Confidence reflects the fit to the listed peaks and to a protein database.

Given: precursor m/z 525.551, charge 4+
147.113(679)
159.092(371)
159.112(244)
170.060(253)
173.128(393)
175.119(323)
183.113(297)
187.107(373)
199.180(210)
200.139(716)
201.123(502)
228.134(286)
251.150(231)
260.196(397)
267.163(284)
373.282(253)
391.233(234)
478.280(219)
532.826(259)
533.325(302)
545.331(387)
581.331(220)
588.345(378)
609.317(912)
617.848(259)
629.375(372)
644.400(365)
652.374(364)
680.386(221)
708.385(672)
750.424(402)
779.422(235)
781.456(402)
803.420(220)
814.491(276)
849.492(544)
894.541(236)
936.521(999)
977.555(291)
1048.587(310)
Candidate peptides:
- ILHGGMVAQQGLLHVGDIIK (99%)
Modified residues: none
Molecular formula: C94H159N27O25S
Theoretical neutral mass: 2098.1721 Da
Bonds covered: 12 of 19
Organism: Mus musculus
Neutral mass: 2098.175 Da
Marked peaks: 147.113 (y1) | 260.196 (y2) | 373.282 (y3) | 545.331 (y5) | 644.400 (y6) | 781.456 (y7) | 391.233 (y7 2+) | 894.541 (y8) | 532.826 (y10 2+) | 478.280 (b5) | 609.317 (b6) | 708.385 (b7) | 779.422 (b8) | 588.345 (y11-NH3 2+) | 652.374 (y12-NH3 2+) | 199.180 (a2) | 680.386 (a7) | 251.150 (int. LH) | 533.325 (y10 2+ iso1)

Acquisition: Organism of origin: Mus musculus. Experimental condition: genotype: wild type. The digest was prepared with trypsin. Acquired on Q Exactive Plus with HCD.